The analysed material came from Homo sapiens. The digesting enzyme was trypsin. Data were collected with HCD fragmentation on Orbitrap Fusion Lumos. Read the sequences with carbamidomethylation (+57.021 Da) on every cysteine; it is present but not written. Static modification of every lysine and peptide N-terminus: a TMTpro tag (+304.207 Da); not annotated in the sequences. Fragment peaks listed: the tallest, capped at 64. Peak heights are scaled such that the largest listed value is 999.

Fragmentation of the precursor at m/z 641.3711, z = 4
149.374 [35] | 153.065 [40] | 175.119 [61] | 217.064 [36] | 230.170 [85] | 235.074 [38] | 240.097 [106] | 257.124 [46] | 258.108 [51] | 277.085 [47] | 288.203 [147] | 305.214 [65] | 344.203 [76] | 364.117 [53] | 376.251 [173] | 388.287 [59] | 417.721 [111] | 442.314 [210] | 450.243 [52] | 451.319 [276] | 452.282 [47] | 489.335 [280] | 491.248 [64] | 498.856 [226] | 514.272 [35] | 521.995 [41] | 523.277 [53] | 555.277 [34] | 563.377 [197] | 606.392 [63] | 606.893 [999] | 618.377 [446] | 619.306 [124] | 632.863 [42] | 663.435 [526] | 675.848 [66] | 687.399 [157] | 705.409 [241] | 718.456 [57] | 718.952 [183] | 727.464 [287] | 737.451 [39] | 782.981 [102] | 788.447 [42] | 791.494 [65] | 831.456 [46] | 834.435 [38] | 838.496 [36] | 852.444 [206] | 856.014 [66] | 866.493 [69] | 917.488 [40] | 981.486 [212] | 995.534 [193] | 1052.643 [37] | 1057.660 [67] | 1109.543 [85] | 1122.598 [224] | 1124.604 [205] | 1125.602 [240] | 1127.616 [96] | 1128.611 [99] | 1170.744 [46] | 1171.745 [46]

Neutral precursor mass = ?
Neutral mass: 2561.455 Da; formula: (m/z − 1.00728) × 4.

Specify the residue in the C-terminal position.
Lysine, K.

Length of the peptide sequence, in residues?
Peptide length = 14 residues.

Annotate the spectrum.
internal SM[Oxidation]-H2O: 217.064
internal SM[Oxidation]: 235.074
internal EQ-H2O: 240.097
internal QQ: 257.124
internal EQ: 258.108
internal M[Oxidation]E: 277.085
tag ion: 305.214
internal ESM[Oxidation]: 364.117
b1: 376.251
y2++: 442.314
y1: 451.319
b2: 489.335
y3++: 498.856
y4++: 563.377
y5++: 606.893
b3: 618.377
y6++: 663.435
b4-H2O: 687.399
b4: 705.409
y7-H2O++: 718.456
y7-NH3++: 718.952
y7++: 727.464
y8-NH3++: 782.981
b5-CH4SO: 788.447
y8++: 791.494
b5-H2O: 834.435
b5: 852.444
y9++: 856.014
b6-CH4SO: 917.488
b6: 981.486
b7: 1109.543

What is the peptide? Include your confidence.
AIESM[Oxidation]EQQLSELKK (99%)

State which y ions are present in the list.
y1, y2, y3, y4, y5, y6, y7, y8 and y9.

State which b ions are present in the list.
b1, b2, b3, b4, b5, b6 and b7.

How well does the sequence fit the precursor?
The error is -0.1 ppm, given a calculated m/z of 641.3712.

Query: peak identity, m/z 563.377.
Peak at m/z 563.377, assigned y4++: the last 4 residues (ELKK), charge 2+.